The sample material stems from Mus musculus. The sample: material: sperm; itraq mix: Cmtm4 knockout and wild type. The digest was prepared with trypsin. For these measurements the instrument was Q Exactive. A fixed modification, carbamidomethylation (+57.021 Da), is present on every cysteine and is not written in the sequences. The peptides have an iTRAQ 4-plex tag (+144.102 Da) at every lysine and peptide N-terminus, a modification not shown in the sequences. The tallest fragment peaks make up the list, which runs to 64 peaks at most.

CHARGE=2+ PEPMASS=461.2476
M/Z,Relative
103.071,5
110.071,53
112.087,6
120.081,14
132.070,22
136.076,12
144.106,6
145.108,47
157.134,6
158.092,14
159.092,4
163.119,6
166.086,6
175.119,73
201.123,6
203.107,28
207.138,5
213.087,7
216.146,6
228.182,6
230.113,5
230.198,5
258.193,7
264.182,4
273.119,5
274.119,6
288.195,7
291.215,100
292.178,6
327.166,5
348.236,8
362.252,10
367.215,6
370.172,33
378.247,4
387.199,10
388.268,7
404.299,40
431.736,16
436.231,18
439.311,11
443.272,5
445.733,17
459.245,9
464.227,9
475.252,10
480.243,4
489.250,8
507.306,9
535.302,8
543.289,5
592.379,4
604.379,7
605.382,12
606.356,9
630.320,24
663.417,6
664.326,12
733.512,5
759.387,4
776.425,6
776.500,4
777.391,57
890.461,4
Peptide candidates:
* FSGVPDR	near certain
Mods: only the fixed ones | Elemental formula: C38[13C]3H64N11[15N]O12 | Calculated monoisotopic mass: 920.4838 Da | Precursor error: -3.4 ppm | Intensity explained: 31% | Backbone bonds with an ion: 5 of 6 | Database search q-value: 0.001 | Measured neutral mass: 920.481 Da | Order not fixed by the main ion series: P5-D6
Matched peaks: 175.119 y1 | 387.199 y3 | 543.289 y5 | 630.320 y6 | 292.178 b1 | 436.231 b3 | 535.302 b4 | 158.092 y1-NH3 | 273.119 y2-NH3 | 370.172 y3-NH3 | 264.182 a1 | 507.306 a4 | 112.087 Imm-R-NH3 | 120.081 Imm-F | 145.108 intact tag